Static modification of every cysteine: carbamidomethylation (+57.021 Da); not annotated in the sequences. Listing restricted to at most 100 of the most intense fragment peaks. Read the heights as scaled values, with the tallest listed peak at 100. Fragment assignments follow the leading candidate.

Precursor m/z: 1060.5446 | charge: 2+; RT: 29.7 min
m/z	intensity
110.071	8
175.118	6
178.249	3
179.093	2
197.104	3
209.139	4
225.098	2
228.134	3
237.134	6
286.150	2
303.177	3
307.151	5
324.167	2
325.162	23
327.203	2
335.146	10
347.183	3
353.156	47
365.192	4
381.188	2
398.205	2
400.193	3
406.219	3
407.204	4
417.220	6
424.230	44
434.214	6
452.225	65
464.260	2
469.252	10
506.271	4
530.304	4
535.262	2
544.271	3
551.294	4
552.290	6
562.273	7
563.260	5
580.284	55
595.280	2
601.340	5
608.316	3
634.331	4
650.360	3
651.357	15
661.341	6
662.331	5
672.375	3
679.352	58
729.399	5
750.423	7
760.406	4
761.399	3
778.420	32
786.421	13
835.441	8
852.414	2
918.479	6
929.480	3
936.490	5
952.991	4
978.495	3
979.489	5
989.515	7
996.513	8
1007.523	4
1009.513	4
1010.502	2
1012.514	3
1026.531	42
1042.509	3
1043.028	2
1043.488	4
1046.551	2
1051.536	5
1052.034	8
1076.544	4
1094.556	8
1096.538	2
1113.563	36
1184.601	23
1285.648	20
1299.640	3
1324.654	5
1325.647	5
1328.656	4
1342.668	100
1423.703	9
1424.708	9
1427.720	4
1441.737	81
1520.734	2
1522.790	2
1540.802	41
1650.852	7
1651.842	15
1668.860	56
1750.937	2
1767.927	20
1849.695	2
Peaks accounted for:
175.118 y1
303.177 y2
417.220 y3
530.304 y4
601.340 y5
672.375 y6
729.399 y7
786.421 y8
929.480 y9
1026.531 y10
1113.563 y11
1184.601 y12
1285.648 y13
1342.668 y14
1441.737 y15
1540.802 y16
1668.860 y17
1767.927 y18
952.991 y19^2
996.513 y20^2
353.156 b4
452.225 b5
580.284 b6
679.352 b7
778.420 b8
835.441 b9
936.490 b10
1007.523 b11
1094.556 b12
286.150 y2-NH3
400.193 y3-NH3
1009.513 y10-NH3
1096.538 y11-NH3
1324.654 y14-H2O
1325.647 y14-NH3
1424.708 y15-NH3
1522.790 y16-H2O
1650.852 y17-H2O
1651.842 y17-NH3
335.146 b4-H2O
434.214 b5-H2O
562.273 b6-H2O
563.260 b6-NH3
661.341 b7-H2O
662.331 b7-NH3
760.406 b8-H2O
761.399 b8-NH3
918.479 b10-H2O
989.515 b11-H2O
1076.544 b12-H2O
325.162 a4
424.230 a5
552.290 a6
651.357 a7
750.423 a8
1051.536 parent-H2O^2
1052.034 parent-NH3^2
197.104 internal-SH-CO
209.139 internal-HV-CO
225.098 internal-SH
228.134 internal-VQ
237.134 internal-HV
324.167 internal-SHV
327.203 internal-VQV
365.192 internal-HVQ
381.188 internal-GSHV
464.260 internal-HVQV
110.071 immonium H
Best match: AGSHVQVVGTASPE[Methyl]GGAALNQR, highly likely
PTMs: methylation on E14
Monoisotopic mass: 2119.0770 Da
Error: -1.1 ppm
Observed mass: 2119.075 Da
Order not shown by the fragments: A1-G2

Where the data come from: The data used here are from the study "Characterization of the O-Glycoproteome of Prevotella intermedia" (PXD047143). Biological source: Prevotella intermedia ATCC 25611 = DSM 20706. Sample details: strain: ATCC 25611. Peptides were generated by digestion with trypsin. Acquisition instrument: Orbitrap Fusion Lumos.